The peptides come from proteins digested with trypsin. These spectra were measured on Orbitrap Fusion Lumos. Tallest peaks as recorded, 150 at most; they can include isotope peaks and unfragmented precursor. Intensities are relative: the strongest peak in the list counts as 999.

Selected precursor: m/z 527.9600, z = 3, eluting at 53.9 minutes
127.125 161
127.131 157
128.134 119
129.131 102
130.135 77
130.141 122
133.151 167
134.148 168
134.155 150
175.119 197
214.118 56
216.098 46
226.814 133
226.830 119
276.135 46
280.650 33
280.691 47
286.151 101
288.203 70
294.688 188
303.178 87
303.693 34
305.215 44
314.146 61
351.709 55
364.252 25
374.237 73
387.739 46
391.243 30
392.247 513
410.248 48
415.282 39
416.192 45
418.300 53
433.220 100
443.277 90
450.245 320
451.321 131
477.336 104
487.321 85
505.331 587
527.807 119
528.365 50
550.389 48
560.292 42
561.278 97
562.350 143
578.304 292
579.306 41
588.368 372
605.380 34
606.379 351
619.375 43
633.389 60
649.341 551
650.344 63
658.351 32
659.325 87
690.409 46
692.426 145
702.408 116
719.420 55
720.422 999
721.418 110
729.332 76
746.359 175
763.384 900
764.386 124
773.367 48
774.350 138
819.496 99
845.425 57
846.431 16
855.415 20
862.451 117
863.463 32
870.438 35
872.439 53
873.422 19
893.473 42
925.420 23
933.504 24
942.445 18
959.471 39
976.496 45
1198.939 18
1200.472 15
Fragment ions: 720.422 -> b4, 763.384 -> y6, 505.331 -> b2, 649.341 -> y5, 392.247 -> b1, 588.368 -> b3-18, 606.379 -> b3, 450.245 -> y3, 578.304 -> y4, 175.119 -> y1, 746.359 -> y6-17, 134.148 -> reporter ion, 133.151 -> reporter ion, 127.125 -> reporter ion, 127.131 -> reporter ion, 134.155 -> reporter ion, 692.426 -> a4, 764.386 -> y6+i, 130.141 -> reporter ion, 128.134 -> reporter ion, 862.451 -> y7, 702.408 -> b4-18, 477.336 -> a2, 129.131 -> reporter ion, 286.151 -> y2-17, 433.220 -> y3-17, 819.496 -> b5, 561.278 -> y4-17, 303.178 -> y2, 487.321 -> b2-18, 130.135 -> reporter ion, 650.344 -> y5+i, 314.146 -> NAQ internal, 845.425 -> y7-17, 214.118 -> NV internal, 276.135 -> QF internal, 216.098 -> TN internal, 976.496 -> y8, 305.215 -> intact tag, 560.292 -> y4-18, 579.306 -> y4+i, 959.471 -> y8-17, 364.252 -> a1, 846.431 -> y7-17+i
Candidates, best first:
1. (tmtpro)-SLTNVNAQFQR: confident, 99%
PTMs: a TMTpro tag on the N-terminus | Elemental formula: C62[13C]7H113N19[15N]2O21 | Precursor mass error: -0.9 ppm | Bond coverage: 10 of 10 | Order not shown by the fragments: none